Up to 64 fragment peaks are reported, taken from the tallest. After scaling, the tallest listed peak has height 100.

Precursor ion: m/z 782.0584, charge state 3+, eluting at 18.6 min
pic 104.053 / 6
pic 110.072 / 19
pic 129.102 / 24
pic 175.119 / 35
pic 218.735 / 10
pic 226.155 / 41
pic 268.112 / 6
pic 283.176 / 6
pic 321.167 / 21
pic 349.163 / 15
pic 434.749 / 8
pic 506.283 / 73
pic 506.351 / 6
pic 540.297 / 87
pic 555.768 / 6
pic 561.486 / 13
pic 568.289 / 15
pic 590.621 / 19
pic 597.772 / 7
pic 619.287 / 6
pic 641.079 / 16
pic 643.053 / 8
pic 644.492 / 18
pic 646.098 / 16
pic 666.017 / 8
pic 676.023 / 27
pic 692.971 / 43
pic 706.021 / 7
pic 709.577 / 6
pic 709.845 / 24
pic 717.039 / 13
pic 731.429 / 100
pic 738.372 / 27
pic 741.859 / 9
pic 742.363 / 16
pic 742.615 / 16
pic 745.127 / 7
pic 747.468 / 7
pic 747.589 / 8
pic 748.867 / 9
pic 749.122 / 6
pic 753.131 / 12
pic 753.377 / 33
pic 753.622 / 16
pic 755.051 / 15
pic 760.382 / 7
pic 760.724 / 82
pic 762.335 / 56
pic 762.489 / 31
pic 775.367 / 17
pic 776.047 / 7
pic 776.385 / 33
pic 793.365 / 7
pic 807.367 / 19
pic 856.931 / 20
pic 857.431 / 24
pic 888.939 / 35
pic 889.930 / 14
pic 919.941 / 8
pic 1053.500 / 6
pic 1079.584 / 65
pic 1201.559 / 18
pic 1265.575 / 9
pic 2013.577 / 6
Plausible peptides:
- MPGGPKPGGGPGM(ox)GAPGGHPKPPHR | high
Molecular formula: C101H158N34O27S2
Calculated mass: 2343.1477 Da
Intensity explained: 49%
Bond coverage: 9 of 24
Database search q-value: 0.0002
Protein: Splicing factor, proline- and glutamine-rich (Sfpq, Q8VIJ6)
Stretches of unproven order: G3-K6, P7-G14, P16-G18, P20-K21, P22-H24
Fragment annotation: 175.119 -> y1 | 506.283 -> y4 | 731.429 -> y6 | 434.749 -> y7++ | 1079.584 -> y10 | 540.297 -> y10++ | 888.939 -> y19++ | 706.021 -> y23+++ | 738.372 -> y24+++ | 568.289 -> b6 | 597.772 -> b14++ | 1265.575 -> b15 | 807.367 -> b19++ | 919.941 -> b21++ | 268.112 -> b3-H2O | 760.724 -> p-CH4SO+++ | 776.047 -> p-H2O+++ | 776.385 -> p-NH3+++ | 283.176 -> GPK internal | 349.163 -> PGGH internal | 104.053 -> immonium M | 110.072 -> immonium H

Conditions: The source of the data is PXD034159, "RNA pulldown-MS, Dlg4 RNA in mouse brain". Biological source: Mus musculus. Recorded for this sample: material: brain lysate; extract: RNA pulldown eluate (biotin elution). The protease here was trypsin. Spectra were acquired on Q Exactive HF.